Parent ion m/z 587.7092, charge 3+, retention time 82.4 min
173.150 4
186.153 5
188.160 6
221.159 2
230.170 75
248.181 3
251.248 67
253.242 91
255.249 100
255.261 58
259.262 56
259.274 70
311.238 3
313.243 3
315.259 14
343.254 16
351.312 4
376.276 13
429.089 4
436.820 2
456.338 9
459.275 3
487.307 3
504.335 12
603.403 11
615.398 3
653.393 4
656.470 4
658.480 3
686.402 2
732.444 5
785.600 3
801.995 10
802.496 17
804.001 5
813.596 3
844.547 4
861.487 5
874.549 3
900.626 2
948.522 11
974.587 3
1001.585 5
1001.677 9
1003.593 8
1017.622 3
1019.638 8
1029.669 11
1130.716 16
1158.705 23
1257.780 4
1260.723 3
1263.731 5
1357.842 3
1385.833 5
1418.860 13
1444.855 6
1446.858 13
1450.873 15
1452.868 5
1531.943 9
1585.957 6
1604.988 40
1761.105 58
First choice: (+229.16)-ILK(+229.16)SEEVQK(+229.16)
Probability: 99%
Theoretical neutral mass: 1760.1016 Da
Explained intensity: 33%
Backbone bonds with an ion: 8 of 8
Measured neutral mass: 1760.106 Da
Residues the ladder does not order: none
Peak annotations:
- 376.276: y1
- 504.335: y2
- 603.403: y3
- 732.444: y4
- 861.487: y5
- 948.522: y6
- 653.393: y7++
- 1418.860: y8
- 343.254: b1
- 456.338: b2
- 813.596: b3
- 900.626: b4
- 1029.669: b5
- 1158.705: b6
- 1257.780: b7
- 1385.833: b8
- 487.307: y2-NH3
- 315.259: a1
- 785.600: a3
- 1001.677: a5
- 1130.716: a6
- 1357.842: a8
- 1761.105: p
- 230.170: tag ion

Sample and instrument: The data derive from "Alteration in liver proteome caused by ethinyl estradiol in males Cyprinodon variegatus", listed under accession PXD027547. Sample species: Cyprinodon variegatus. Experimental condition: run type: fraction series; material: liver; sex: male; TMT mix: 5 ethinyl estradiol 100 ng/L pools and 5 solvent control (DMSO) pools; time: 7 days exposure. The digest was prepared with trypsin. Acquisition was done on LTQ Orbitrap Elite.